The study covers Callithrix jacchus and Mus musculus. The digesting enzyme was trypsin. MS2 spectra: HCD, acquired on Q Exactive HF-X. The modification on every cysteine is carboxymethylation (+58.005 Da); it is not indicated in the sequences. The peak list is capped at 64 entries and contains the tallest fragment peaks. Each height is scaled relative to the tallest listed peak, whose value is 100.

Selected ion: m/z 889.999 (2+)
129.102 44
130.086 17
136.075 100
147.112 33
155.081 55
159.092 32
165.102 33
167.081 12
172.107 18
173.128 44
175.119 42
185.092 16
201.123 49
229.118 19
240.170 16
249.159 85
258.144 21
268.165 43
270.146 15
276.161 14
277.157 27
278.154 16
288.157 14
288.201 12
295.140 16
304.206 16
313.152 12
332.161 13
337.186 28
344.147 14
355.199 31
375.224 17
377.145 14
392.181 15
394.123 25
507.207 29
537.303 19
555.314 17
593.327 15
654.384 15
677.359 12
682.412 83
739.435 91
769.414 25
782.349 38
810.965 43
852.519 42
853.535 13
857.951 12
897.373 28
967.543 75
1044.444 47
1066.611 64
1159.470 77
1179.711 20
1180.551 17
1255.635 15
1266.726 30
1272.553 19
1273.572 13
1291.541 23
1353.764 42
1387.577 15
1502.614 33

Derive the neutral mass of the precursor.
1777.983 Da, i.e. (m/z − 1.00728) × 2.

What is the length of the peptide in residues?
18 residues long.

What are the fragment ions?
y1: 147.11
y3: 375.22
y6: 682.41
y7: 739.44
y8: 852.52
y9: 967.54
y10: 1066.61
y11: 1179.71
y12: 1266.73
y13: 1353.76
y16(2+): 810.97
b4: 313.15
y1-H2O: 129.10
y1-NH3: 130.09
y2-H2O: 258.14
b4-H2O: 295.14
internal PGL: 268.17
internal LSS-H2O: 270.15
internal LSS: 288.16
internal PGLS: 355.20
internal PGLSSL: 555.31

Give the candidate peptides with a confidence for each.
SAPGLSSLVDLGPPLVEK [0.99]

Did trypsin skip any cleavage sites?
No missed sites.

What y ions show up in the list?
y1, y3, y6, y7, y8, y9, y10, y11, y12, y13 and y16.

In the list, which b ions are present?
b4.